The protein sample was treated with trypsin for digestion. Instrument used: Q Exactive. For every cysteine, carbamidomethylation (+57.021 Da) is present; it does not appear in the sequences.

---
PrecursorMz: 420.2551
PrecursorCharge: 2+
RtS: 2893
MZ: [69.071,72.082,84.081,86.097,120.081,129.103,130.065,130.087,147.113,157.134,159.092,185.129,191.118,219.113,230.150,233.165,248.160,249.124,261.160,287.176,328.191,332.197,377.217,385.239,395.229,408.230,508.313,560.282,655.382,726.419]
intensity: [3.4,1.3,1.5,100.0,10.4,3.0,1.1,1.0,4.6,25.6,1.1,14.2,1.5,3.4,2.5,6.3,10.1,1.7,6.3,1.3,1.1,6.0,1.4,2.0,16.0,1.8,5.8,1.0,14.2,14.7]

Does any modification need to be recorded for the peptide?
None.

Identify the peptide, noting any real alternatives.
IAFIFTK
Conf.: 99%
Other candidates: none close

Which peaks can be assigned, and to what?
147.113 (y1) | 248.160 (y2) | 395.229 (y3) | 508.313 (y4) | 655.382 (y5) | 328.191 (y5++) | 726.419 (y6) | 185.129 (b2) | 332.197 (b3) | 129.103 (y1-H2O) | 130.087 (y1-NH3) | 230.150 (y2-H2O) | 377.217 (y3-H2O) | 157.134 (a2) | 191.118 (AF-CO internal) | 219.113 (AF internal) | 233.165 (FI-CO internal) | 249.124 (FT internal) | 261.160 (FI internal) | 408.230 (FIF internal) | 84.081 (imm K-NH3) | 86.097 (imm L/I) | 120.081 (imm F)

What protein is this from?
Protein TusC (tusC, Q7N9B6), residues 4 to 10.

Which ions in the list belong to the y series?
y1, y2, y3, y4, y5 and y6.

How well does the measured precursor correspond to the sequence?
Expected m/z 420.2549; deviation +0.4 ppm.

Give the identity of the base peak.
m/z 86.097 represents imm L/I, namely the immonium ion of leucine or isoleucine.